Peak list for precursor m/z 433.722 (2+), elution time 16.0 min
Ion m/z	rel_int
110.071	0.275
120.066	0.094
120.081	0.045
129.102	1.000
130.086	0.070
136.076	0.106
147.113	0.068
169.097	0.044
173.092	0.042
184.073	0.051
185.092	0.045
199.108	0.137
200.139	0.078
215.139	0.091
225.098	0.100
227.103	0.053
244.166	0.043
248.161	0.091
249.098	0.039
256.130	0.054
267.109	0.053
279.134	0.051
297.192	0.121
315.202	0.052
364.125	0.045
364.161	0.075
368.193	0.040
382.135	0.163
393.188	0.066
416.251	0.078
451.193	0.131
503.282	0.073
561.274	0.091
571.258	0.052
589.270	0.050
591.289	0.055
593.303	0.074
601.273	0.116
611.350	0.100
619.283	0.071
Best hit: PEHSPAKT (confident, 99%)
Chemical formula: C37H59N11O13
Theoretical neutral mass: 865.4294 Da
Share of listed intensity explained: 36%
Protein: MAPK-interacting and spindle-stabilizing protein-like (MAPK1IP1L, Q8NDC0)
Residues: 12-19
Neutral mass: 865.429 Da
Ions assigned: 120.066 = y1, 248.161 = y2, 416.251 = y4, 503.282 = y5, 227.103 = b2, 364.161 = b3, 451.193 = b4, 619.283 = b6, 601.273 = b6-H2O, 199.108 = a2, 591.289 = a6, 256.130 = int(SPA), 297.192 = int(PAK), 393.188 = int(HSPA), 110.071 = H immonium

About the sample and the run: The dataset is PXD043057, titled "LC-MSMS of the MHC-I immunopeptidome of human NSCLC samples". Sample organism: Homo sapiens. The sample: material: lung tumor tissue; clinical group: non-small cell lung carcinoma; extract: MHC class I immunoprecipitation (W6/32), eluted peptides. These are peptides measured without any protease digest. Spectra were acquired on orbitrap.